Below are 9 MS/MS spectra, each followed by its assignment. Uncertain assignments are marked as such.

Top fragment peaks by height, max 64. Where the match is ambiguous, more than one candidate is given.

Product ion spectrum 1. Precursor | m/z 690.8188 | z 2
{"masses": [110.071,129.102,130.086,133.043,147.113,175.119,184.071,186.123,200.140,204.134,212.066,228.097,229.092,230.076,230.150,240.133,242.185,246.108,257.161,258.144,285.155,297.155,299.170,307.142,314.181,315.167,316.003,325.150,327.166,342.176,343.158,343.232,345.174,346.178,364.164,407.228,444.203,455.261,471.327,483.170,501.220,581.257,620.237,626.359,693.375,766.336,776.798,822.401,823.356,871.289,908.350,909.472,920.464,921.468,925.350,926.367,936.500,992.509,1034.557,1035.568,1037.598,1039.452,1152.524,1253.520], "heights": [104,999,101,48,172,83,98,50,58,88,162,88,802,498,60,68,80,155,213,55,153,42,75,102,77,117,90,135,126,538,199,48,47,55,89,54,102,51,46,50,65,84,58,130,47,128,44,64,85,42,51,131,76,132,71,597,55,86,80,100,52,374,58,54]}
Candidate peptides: {"NNLIC[Carbamidomethyl]GQHHCGK": "firm, 99%"}
Fragment ions:
y1-18 129.102
b2 229.092
y8 926.367
b3 342.176
y9 1039.452
y1 147.113
b2-17 212.066
b3-17 325.150
y7 766.336
imm. H 110.071
y3 307.142
y4 444.203
y1-17 130.086
y2 204.134
y5 581.257
a3 314.181
y10 1152.524
b4 455.261
int(C[Carbamidomethyl]GQH) 483.170
y2-18 186.123
imm. C(cam) 133.043

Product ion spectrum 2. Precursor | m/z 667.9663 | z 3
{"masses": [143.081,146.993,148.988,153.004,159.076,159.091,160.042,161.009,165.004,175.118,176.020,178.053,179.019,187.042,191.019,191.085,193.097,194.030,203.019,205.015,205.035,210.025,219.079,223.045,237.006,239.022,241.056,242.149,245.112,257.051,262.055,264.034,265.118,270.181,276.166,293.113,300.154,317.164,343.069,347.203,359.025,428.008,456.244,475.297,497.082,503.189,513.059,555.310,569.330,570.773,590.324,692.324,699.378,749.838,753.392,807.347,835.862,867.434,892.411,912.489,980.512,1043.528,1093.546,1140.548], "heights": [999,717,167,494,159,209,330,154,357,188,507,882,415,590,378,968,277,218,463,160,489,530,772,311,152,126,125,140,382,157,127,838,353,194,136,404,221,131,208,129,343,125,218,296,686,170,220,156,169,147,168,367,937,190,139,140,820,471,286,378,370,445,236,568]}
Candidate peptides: {"SMIGDDGWC[Carbamidomethyl]LNYDKATR": "firm, 99%"}
Fragment ions:
a2 191.085
y14^2 835.862
b2 219.079
y9 1140.548
y7 867.434
y8 980.512
y11^2 692.324
y4 475.297
y15^2 892.411
imm. W 159.091
y12^2 749.838
y1 175.118
y5 590.324
y9^2 570.773
y13^2 807.347
y6 753.392
y2 276.166
y3 347.203

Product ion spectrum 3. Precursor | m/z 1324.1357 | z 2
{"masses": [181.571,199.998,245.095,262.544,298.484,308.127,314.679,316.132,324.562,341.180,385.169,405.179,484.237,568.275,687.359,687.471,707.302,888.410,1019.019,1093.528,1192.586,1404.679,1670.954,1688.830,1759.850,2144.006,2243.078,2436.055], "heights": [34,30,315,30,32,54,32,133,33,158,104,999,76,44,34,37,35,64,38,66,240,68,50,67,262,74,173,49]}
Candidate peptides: none found

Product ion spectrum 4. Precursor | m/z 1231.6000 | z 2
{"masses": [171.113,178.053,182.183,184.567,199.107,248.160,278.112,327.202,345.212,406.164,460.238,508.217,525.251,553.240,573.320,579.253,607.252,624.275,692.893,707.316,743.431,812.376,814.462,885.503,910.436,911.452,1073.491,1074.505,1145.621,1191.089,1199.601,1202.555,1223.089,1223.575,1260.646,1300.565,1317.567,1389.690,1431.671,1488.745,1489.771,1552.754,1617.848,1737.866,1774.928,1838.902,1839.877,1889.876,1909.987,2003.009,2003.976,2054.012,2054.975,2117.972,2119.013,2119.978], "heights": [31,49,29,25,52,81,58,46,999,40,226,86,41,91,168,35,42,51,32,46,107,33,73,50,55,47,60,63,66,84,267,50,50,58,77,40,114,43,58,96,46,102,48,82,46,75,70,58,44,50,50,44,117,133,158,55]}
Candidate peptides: {"FGYNAATGKYEDLM[Oxidation]AAGIIDPTK": "firm, 99%"}
Fragment ions:
y3 345.212
precursor-64^2 1199.601
y4 460.238
y5 573.320
b20 2117.972
b12 1317.567
y7 743.431
y14 1552.754
y14-64 1488.745
b5 553.240
y16 1737.866
y2 248.160
y12 1260.646
y17 1838.902
y8 814.462
y17+i 1839.877
y11 1145.621
b10+i 1074.505
b10 1073.491
int(YN) 278.112
precursor-17^2+i 1223.575
b18 1889.876
b9 910.436
int(PT) 199.107
b6 624.275
y9 885.503
precursor-17^2 1223.089
b11 1202.555
y17-17^2 911.452
y17-64 1774.928
y14-64+i 1489.771
b7-18 707.316
y3-18 327.202
y13 1389.690
b6-17 607.252
a5 525.251
int(GI) 171.113

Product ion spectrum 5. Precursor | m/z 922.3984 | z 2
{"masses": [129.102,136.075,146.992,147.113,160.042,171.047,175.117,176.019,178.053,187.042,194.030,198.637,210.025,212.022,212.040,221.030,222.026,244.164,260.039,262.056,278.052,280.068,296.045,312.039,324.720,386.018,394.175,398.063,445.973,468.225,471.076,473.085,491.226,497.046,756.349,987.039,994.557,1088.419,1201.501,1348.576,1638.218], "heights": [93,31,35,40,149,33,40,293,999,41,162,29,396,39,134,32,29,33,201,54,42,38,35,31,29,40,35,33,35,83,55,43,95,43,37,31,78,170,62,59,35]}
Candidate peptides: unidentified

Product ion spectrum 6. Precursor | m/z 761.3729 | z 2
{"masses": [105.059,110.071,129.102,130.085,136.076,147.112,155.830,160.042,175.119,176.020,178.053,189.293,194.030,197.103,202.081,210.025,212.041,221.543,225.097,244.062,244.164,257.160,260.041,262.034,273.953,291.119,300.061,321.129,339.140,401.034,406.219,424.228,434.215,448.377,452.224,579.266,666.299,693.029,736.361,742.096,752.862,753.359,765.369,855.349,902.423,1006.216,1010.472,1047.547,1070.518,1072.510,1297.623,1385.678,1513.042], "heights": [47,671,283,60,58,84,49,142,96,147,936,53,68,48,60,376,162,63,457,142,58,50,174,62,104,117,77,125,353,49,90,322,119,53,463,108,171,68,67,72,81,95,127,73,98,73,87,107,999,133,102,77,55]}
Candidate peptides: {"HSNIPAHVSPC[Carbamidomethyl]FR": "firm, 99%"}
Fragment ions:
y9 1070.518
imm. H 110.071
b4 452.224
b2 225.097
b3 339.140
a4 424.228
y5 666.299
y6 765.369
b3-18 321.129
b4-18 434.215
y4 579.266
y7 902.423
y1 175.119
precursor-17^2+i 753.359
precursor-17^2 752.862
int(SN) 202.081
a2 197.103

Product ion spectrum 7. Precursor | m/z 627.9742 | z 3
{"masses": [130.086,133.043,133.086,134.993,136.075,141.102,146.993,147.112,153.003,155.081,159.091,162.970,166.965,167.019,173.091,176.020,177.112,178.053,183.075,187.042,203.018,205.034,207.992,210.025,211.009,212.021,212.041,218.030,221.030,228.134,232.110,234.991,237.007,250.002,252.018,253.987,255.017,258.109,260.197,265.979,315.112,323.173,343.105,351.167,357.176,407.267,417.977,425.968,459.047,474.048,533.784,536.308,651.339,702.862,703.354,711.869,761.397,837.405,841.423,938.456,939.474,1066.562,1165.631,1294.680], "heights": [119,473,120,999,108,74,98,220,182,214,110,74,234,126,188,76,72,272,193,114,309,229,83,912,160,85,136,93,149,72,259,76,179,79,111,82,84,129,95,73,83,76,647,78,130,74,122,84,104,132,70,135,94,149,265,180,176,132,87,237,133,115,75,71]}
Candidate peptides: {"EAC[Carbamidomethyl]VQEVKTWDEFIK": "firm, 99%"}
Fragment ions:
b3-18 343.105
imm. C(cam) 133.043
y11-17^2 703.354
y7 938.456
y1 147.112
b2-18 183.075
a2 173.091
y11^2 711.869
y12^2 761.397
y11-18^2 702.862
y4 536.308
y7+i 939.474
y6 837.405
int(VQE) 357.176
y1-17 130.086
y8 1066.562
imm. W 159.091
y2 260.197
y5 651.339
y13^2 841.423
y9 1165.631
y3 407.267
y10 1294.680
y8^2 533.784

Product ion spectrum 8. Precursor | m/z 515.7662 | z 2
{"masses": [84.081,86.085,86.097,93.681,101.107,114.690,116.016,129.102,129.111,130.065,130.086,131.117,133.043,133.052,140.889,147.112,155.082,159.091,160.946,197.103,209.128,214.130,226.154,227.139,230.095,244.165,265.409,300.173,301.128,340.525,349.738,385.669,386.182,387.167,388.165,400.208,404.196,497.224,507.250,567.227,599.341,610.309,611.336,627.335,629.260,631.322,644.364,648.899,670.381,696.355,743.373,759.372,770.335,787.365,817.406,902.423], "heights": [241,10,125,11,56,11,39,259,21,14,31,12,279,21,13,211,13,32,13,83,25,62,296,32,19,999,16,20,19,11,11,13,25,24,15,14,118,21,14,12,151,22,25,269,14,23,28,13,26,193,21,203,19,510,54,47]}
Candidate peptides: {"GRWNLC[Carbamidomethyl]PK": "firm, 99%"}
Fragment ions:
y2 244.165
b6 787.365
y2-18 226.154
imm. C(cam) 133.043
b5 627.335
y1-18 129.102
imm. K-17 84.081
y1 147.112
a6 759.372
a5 599.341
imm. L/I 86.097
y3 404.196
b2-17 197.103
b2 214.130
imm. K 101.107
y6 817.406
imm. W 159.091
y2-17 227.139
y1-17 130.086
y3-18 386.182
y3-17 387.167
y5 631.322
b5-17 610.309
imm. R 129.111
b4-17 497.224
int(WN) 301.128
b6-17 770.335
int(NLC[Carbamidomethyl]) 388.165
precursor-17^2 507.250
b3 400.208
b6-17^2 385.669

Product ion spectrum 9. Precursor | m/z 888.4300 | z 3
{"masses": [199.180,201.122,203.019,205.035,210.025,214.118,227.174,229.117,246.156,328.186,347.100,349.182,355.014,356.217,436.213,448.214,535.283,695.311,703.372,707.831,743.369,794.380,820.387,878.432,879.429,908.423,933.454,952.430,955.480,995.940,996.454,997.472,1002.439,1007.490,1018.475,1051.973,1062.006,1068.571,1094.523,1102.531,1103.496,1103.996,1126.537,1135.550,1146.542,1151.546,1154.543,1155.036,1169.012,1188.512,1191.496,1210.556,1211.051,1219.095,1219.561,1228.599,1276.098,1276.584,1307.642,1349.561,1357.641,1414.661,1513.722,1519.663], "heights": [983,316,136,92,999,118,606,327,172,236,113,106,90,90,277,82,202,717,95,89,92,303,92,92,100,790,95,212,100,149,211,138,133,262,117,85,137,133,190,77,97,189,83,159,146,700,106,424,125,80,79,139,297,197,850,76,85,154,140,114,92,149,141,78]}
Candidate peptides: {"LLEGEEQRLCEGVEAVNVC[Carbamidomethyl]VSSSR": "firm, 99%"}
Fragment ions:
a2 199.180
y8 908.423
y6 695.311
b2 227.174
y7 794.380
y4 436.213
y9 1007.490
y5 535.283
b9 1068.571
y3 349.182
y21^2 1154.543
b8 955.480
b12 1357.641
b15-17^2 820.387
b16^2 878.432
b3 356.217

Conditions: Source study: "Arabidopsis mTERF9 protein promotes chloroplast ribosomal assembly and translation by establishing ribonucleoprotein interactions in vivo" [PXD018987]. The biological material was derived from Arabidopsis thaliana. Spectrometer: Q Exactive.